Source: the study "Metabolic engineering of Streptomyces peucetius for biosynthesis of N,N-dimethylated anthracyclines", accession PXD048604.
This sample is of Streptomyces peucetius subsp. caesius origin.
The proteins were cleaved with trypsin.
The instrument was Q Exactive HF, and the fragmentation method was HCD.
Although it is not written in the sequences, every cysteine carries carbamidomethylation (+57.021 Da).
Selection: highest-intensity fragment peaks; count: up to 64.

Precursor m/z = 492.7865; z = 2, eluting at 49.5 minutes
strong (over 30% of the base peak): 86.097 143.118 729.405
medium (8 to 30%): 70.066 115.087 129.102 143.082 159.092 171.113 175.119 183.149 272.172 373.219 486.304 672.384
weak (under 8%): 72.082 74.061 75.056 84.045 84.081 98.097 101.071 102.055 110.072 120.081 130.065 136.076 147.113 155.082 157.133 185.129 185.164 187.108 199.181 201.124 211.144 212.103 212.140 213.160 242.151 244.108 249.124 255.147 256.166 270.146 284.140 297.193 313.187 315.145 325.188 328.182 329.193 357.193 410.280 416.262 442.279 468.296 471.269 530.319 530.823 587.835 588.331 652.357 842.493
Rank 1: AALGWLTPR
ID confidence: firm
Modifications: none
Elemental formula: C46H73N13O11
Theoretical neutral mass: 983.5553 Da
Mass error: +3.2 ppm
Matched intensity: 70%
Backbone bonds with an ion: 7 of 8
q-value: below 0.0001
From protein: HAD-IB family hydrolase (OGH68_20775, A0ABY6I9X4)
Location: 2-10
Taxon: Streptomyces peucetius
Observed mass: 983.558 Da
Fragment assignments: immonium L/I at 86.097; LG-28 internal at 143.118; y6 at 729.405; y4 at 486.304; immonium P at 70.066; a2 at 115.087; immonium W at 159.092; b2 at 143.082; y3 at 373.219; y5 at 672.384; y1 at 175.119; y2 at 272.172; LG internal at 171.113; y2-17 at 255.147; y5-17^2 at 328.182; y7 at 842.493; GW internal at 244.108; LGW internal at 357.193; y4-18 at 468.296; AL-28 internal at 157.133; AL internal at 185.129; b4 at 313.187; b3 at 256.166; immonium T at 74.061; ALG internal at 242.151